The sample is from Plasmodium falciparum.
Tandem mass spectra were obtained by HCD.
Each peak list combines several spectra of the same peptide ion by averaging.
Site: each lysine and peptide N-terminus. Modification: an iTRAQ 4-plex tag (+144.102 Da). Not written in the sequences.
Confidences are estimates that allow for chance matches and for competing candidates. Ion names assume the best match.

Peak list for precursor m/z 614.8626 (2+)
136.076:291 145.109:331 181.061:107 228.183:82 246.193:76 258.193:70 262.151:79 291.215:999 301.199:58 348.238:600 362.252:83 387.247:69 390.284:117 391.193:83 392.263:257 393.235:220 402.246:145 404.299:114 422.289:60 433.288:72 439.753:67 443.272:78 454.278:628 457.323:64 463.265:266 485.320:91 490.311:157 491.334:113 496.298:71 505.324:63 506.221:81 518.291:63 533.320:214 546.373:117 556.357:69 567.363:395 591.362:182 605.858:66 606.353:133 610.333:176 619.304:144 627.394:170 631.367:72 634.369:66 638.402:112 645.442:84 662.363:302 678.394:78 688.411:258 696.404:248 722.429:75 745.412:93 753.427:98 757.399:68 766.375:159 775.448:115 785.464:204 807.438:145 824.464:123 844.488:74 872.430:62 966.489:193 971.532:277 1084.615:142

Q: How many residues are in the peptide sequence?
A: 7 residues in total.

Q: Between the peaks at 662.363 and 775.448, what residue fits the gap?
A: Subtraction gives 113.085, which matches the residue mass of leucine or isoleucine (L/I) (113.084).

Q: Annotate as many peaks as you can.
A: y1 +K at 291.22; y2 +Y at 454.28; y3 +L at 567.36; y4 +E at 696.40; y5 +Q at 824.46; y6 +F at 971.53; b1 +L at 258.19; b3 +FQ at 533.32; b4 +E at 662.36; b5 +L at 775.45; y4-H2O at 678.39; y5-NH3 at 807.44; b2-H2O at 387.25; a3 at 505.32; a4 at 634.37; parent-H2O^2 at 605.86; parent-NH3^2 at 606.35; Y immonium at 136.08; whole tag at 145.11

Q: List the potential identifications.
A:
* LFQELYK (confidence 0.99)

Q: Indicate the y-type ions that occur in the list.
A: y1, y2, y3, y4, y5 and y6.

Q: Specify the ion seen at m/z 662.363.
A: For m/z 662.363, the assignment is b4: the first 4 residues (LFQE), charge 1+.